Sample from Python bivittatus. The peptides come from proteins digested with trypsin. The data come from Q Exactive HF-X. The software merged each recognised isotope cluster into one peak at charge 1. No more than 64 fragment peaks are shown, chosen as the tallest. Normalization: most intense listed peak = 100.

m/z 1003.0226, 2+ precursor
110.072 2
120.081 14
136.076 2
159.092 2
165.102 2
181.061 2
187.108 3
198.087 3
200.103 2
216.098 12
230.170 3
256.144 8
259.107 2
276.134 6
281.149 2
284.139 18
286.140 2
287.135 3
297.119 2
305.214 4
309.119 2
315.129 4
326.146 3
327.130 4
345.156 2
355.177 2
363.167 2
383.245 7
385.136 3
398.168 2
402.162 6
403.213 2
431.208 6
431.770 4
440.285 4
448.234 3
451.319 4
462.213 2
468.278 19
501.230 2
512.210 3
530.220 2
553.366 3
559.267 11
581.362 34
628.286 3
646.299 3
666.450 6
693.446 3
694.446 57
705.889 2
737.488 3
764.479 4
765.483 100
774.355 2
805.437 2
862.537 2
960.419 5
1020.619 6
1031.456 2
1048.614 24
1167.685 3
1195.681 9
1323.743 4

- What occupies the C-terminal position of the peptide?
  It is tyrosine (Y).

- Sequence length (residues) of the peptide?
  Number of residues: 14.

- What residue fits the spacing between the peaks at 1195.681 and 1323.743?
  The peaks are 128.062 apart, matching glutamine (Q) with residue mass 128.059.

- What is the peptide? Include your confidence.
  (+304.21)-YLIAPWFQSQADVY
Confidence: 99%
Close rivals: none

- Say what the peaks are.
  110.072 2 ?
120.081 14 immonium F
136.076 2 immonium Y
159.092 2 immonium W
165.102 2 ?
181.061 2 ?
187.108 3 ?
198.087 3 QS-H2O internal
200.103 2 QA internal
216.098 12 QS internal
230.170 3 ?
256.144 8 PW-CO internal
259.107 2 ?
276.134 6 FQ internal
281.149 2 y2
284.139 18 PW internal
286.140 2 ADV internal
287.135 3 SQA internal
297.119 2 ?
305.214 4 intact tag
309.119 2 ?
315.129 4 QAD internal
326.146 3 ?
327.130 4 ?
345.156 2 FQS-H2O internal
355.177 2 APW internal
363.167 2 FQS internal
383.245 7 ?
385.136 3 ?
398.168 2 ?
402.162 6 SQAD internal
403.213 2 ?
431.208 6 PWF internal
431.770 4 ?
440.285 4 a1
448.234 3 ?
451.319 4 ?
462.213 2 WFQ internal
468.278 19 b1
501.230 2 ?
512.210 3 ?
530.220 2 ?
553.366 3 a2
559.267 11 PWFQ internal
581.362 34 b2
628.286 3 ?
646.299 3 PWFQS internal
666.450 6 a3
693.446 3 ?
694.446 57 b3
705.889 2 ?
737.488 3 a4
764.479 4 ?
765.483 100 b4
774.355 2 PWFQSQ internal
805.437 2 ?
862.537 2 b5
960.419 5 ?
1020.619 6 a6
1031.456 2 ?
1048.614 24 b6
1167.685 3 a7
1195.681 9 b7
1323.743 4 b8

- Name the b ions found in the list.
  b1, b2, b3, b4, b5, b6, b7 and b8.

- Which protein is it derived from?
  Alpha-2-macroglobulin-like protein 1 (LOC103063139, A0A9F5J6T7), residues 661 to 674.